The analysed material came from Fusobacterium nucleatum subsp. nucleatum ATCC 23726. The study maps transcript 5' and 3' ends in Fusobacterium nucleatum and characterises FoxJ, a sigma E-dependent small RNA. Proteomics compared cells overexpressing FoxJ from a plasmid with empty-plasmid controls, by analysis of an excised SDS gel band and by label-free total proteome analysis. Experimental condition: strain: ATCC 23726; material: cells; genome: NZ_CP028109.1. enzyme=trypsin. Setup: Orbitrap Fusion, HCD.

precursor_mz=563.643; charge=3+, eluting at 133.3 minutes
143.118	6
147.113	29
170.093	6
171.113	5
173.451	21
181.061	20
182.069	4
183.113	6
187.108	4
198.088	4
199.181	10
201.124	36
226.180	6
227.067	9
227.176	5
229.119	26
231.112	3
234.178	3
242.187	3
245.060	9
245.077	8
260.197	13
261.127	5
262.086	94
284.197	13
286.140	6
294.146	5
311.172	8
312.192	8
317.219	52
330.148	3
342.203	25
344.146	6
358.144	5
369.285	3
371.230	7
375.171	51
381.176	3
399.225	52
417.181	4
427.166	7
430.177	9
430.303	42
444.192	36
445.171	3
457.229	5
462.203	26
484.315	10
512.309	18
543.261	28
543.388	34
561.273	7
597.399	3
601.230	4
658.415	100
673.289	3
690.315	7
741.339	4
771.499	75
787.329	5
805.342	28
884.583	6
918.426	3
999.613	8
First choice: NM(+15.99)LSVEDILDILGIK [confident, 99%]
Calculated mass: 1687.9066 Da; Explained intensity: 85%; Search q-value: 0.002; From protein: Septum site-determining protein MinD (minD, D5RC51); Order taken from the database: N1-M2
Peak identities:
m/z 143.118: internal LG-CO
m/z 147.113: y1+
m/z 171.113: internal LG
m/z 183.113: internal LS-H2O
m/z 187.108: internal SV
m/z 198.088: b2-CH4SO+
m/z 199.181: internal IL-CO
m/z 201.124: internal LS
m/z 227.067: internal ED-H2O
m/z 227.176: internal IL
m/z 229.119: internal VE
m/z 242.187: y2-H2O+
m/z 245.060: b2-NH3+
m/z 245.077: internal ED
m/z 260.197: y2+
m/z 261.127: internal M(+15.99)L
m/z 262.086: b2+
m/z 284.197: internal ILG
m/z 311.172: b3-CH4SO+
m/z 317.219: y3+
m/z 342.203: internal DIL
m/z 344.146: internal VED
m/z 358.144: b3-NH3+
m/z 375.171: b3+
m/z 399.225: internal DILG
m/z 430.303: y4+
m/z 444.192: b4-H2O+
m/z 457.229: internal VEDI
m/z 462.203: b4+
m/z 543.261: b5-H2O+
m/z 543.388: y5+
m/z 561.273: b5+
m/z 658.415: y6+
m/z 673.289: b6-NH3+
m/z 690.315: b6+
m/z 741.339: b7-CH4SO+
m/z 771.499: y7+
m/z 787.329: b7-H2O+
m/z 805.342: b7+
m/z 884.583: y8+
m/z 918.426: b8+
m/z 999.613: y9+